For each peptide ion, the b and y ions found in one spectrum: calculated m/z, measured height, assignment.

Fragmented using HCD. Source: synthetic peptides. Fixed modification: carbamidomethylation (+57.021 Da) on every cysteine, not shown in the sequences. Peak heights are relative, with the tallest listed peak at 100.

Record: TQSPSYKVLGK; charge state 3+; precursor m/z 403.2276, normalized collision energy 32
147.113	30	y1
204.134	84	y2
208.647	2	y4^2+
230.114	40	b2
272.694	4	y5^2+
317.146	5	b3
317.218	54	y3
354.226	3	y6^2+
397.742	16	y7^2+
416.287	51	y4
446.269	100	y8^2+
489.785	35	y9^2+
501.230	2	b5
544.382	34	y5
707.445	33	y6
794.477	62	y7
891.530	22	y8
978.562	2	y9

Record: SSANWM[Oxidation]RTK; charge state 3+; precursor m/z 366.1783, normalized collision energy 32
147.113	100	y1
175.071	32	b2
248.160	10	y2
369.192	36	y5^2+
404.262	28	y3
426.213	38	y6^2+
461.732	18	y7^2+
505.248	12	y8^2+
551.297	44	y4
737.376	43	y5
851.419	12	y6

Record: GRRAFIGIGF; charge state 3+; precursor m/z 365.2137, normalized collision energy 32
166.086	89	y1
185.619	3	b3^2+
214.130	1	b2
221.138	6	b4^2+
223.108	29	y2
294.672	14	b5^2+
351.214	6	b6^2+
370.231	1	b3
379.725	100	b7^2+
436.267	12	b8^2+
441.268	2	b4
464.777	21	b9^2+
588.336	3	b5
701.421	1	b6
758.442	22	b7

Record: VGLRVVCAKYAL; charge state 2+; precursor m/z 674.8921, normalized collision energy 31
132.102	6	y1
203.139	6	y2
366.202	7	y3
392.729	4	b7^2+
426.282	7	b4
492.295	20	b9^2+
494.297	4	y4
573.826	100	b10^2+
609.345	64	b11^2+
624.419	26	b6
784.450	19	b7
855.487	84	b8
983.582	62	b9

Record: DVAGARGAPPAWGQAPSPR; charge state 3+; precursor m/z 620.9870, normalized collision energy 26
175.119	1	y1
215.103	15	b2
228.632	7	y4^2+
264.150	2	y5^2+
272.172	4	y2
286.140	3	b3
328.180	2	y6^2+
343.161	1	b4
349.683	7	b8^2+
356.690	1	y7^2+
359.204	3	y3
398.209	27	b9^2+
414.198	1	b5
446.735	14	b10^2+
449.730	18	y8^2+
456.257	100	y4
482.254	12	b11^2+
527.294	43	y5
533.775	3	y10^2+
570.299	2	b6
575.294	20	b12^2+
582.301	49	y11^2+
603.804	20	b13^2+
627.321	2	b7
655.352	30	y6
667.834	7	b14^2+
698.358	75	b8
703.352	29	b15^2+
712.374	82	y7
724.381	4	y14^2+
751.879	1	b16^2+
759.900	1	y15^2+
788.411	16	y16^2+
795.411	5	b9
823.929	46	y17^2+
898.453	31	y8
963.501	94	b11
969.490	11	y9
1066.543	10	y10
1149.580	10	b12
1163.596	1	y11
1206.601	8	b13
1334.660	1	b14
1405.697	2	b15

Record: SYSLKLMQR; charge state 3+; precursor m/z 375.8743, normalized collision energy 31
175.119	39	y1
251.103	8	b2
303.178	12	y2
338.202	24	y5^2+
394.744	4	y6^2+
434.218	48	y3
438.260	15	y7^2+
547.302	100	y4
675.397	60	y5
788.481	2	y6

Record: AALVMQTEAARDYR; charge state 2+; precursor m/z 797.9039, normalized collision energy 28
175.119	5	y1
256.166	7	b3
338.182	100	y2
355.234	4	b4
453.209	1	y3
486.274	2	b5
614.333	2	b6
670.325	1	y11^2+
726.867	1	y12^2+
751.385	3	y6
762.385	1	y13^2+
981.475	2	y8
1142.599	1	b11
1240.574	2	y10
1257.626	82	b12
1420.689	3	b13

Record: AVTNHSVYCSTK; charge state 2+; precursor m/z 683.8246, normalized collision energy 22
147.113	9	y1
248.160	10	y2
272.160	6	b3
335.193	9	y3
386.203	5	b4
491.227	8	y8^2+
523.262	26	b5
548.248	27	y9^2+
598.772	100	y10^2+
610.294	8	b6
648.306	8	y11^2+
658.286	20	y5
709.363	13	b7
757.355	7	y6
844.387	46	y7
872.426	9	b8
981.446	23	y8
1032.457	8	b9
1095.489	10	y9
1196.536	15	y10
1220.536	6	b11

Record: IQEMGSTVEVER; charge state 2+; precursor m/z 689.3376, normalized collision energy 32
175.119	14	y1
242.150	50	b2
304.162	7	y2
371.193	26	b3
403.230	9	y3
532.273	11	y4
631.341	10	y5
732.389	11	y6
819.421	12	y7
876.442	62	y8
1007.483	58	y9
1136.525	100	y10

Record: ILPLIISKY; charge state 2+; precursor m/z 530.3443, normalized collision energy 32
182.081	11	y1
227.175	28	b2
310.176	13	y2
312.192	1	y5^2+
324.228	45	b3
368.734	1	y6^2+
397.208	24	y3
417.260	100	y7^2+
437.312	20	b4
473.802	3	y8^2+
510.292	28	y4
550.396	2	b5
623.376	49	y5
663.480	1	b6
736.460	18	y6
833.513	53	y7
946.597	1	y8

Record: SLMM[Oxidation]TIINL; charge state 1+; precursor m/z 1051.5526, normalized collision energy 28
332.164	47	b3
479.199	83	b4
580.247	93	b5
693.331	100	b6
806.415	45	b7

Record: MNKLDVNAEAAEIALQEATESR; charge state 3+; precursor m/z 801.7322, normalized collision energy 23
175.119	10	y1
246.091	3	b2
262.151	35	y2
374.186	5	b3
391.194	22	y3
410.693	10	y7^2+
443.726	2	b8^2+
467.235	8	y8^2+
487.270	3	b4
492.241	44	y4
502.754	4	y9^2+
508.247	8	b9^2+
543.766	14	b10^2+
559.296	10	y10^2+
563.278	48	y5
579.285	17	b11^2+
602.297	8	b5
623.817	3	y11^2+
643.806	59	b12^2+
659.336	2	y12^2+
692.321	79	y6
694.854	2	y13^2+
700.348	36	b13^2+
701.365	18	b6
735.867	44	b14^2+
759.376	3	y14^2+
792.409	23	b15^2+
815.408	7	b7
820.380	100	y7
856.438	17	b16^2+
886.445	7	b8
920.959	16	b17^2+
933.464	76	y8
956.478	9	b18^2+
1004.501	82	y9
1007.002	5	b19^2+
1015.488	11	b9
1071.523	4	b20^2+
1079.553	2	y20^2+
1086.525	9	b10
1115.039	1	b21^2+
1117.585	24	y10
1157.562	10	b11
1246.627	11	y11
1286.604	32	b12
1317.664	6	y12
1388.702	3	y13
1399.689	8	b13
1470.726	11	b14
1583.810	6	b15

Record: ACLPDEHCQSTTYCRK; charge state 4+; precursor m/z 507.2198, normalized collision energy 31
147.113	7	y1
232.075	41	b2
303.214	2	y2
313.658	3	y4^2+
345.159	4	b3
364.181	5	y5^2+
414.705	3	y6^2+
458.221	3	y7^2+
463.245	8	y3
490.547	2	y11^3+
522.251	2	y8^2+
528.889	3	y12^3+
556.218	1	b9^2+
561.240	100	y13^3+
598.935	15	y14^3+
602.266	11	y9^2+
626.308	16	y4
670.795	14	y10^2+
727.356	21	y5
735.317	13	y11^2+
792.830	21	y12^2+
828.403	8	y6
841.357	45	y13^2+
915.435	8	y7
1043.494	3	y8
1203.525	3	y9